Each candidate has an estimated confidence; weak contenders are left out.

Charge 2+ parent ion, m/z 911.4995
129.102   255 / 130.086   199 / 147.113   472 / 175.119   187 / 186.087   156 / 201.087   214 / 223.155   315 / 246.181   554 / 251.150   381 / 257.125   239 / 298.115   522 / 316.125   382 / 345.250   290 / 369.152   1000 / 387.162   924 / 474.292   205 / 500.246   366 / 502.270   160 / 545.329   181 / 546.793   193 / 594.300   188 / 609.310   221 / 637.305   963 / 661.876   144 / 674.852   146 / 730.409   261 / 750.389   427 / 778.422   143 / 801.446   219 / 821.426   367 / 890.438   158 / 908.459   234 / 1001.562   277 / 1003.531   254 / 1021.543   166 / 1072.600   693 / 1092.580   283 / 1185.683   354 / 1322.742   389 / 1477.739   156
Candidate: (carb)-GNTALHIASLAGQAEVVK (very strong)
Chemical formula: C78H132N24O26
Theoretical neutral mass: 1820.9745 Da
Bond coverage: 14 of 17
Precursor neutral mass: 1820.984 Da
Fragment annotation: 147.113 (y1), 246.181 (y2), 345.250 (y3), 474.292 (y4), 545.329 (y5), 730.409 (y7), 801.446 (y8), 1001.562 (y10), 1072.600 (y11), 1185.683 (y12), 1322.742 (y13), 661.876 (y13²⁺), 316.125 (b3), 387.162 (b4), 500.246 (b5), 637.305 (b6), 750.389 (b7), 821.426 (b8), 908.459 (b9), 1021.543 (b10), 1092.580 (b11), 546.793 (b11²⁺), 674.852 (b14²⁺), 1477.739 (b15), 129.102 (y1-H2O), 130.086 (y1-NH3), 298.115 (b3-H2O), 369.152 (b4-H2O), 1003.531 (b10-H2O), 502.270 (b10-H2O²⁺), 609.310 (a6), 186.087 (GQ internal), 201.087 (AE internal), 223.155 (LH-CO internal), 251.150 (LH internal), 257.125 (AGQ internal)

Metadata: The sample analysed here came from Homo sapiens. Sample details: clinical group: histologically normal; time: fetal; material: brain; extract: basic reversed-phase peptide fractionation; method: basic reversed-phase fractionation, LTQ Orbitrap Elite; fraction: 18. Enzymatic digestion was performed using trypsin. The fragmentation method was HCD.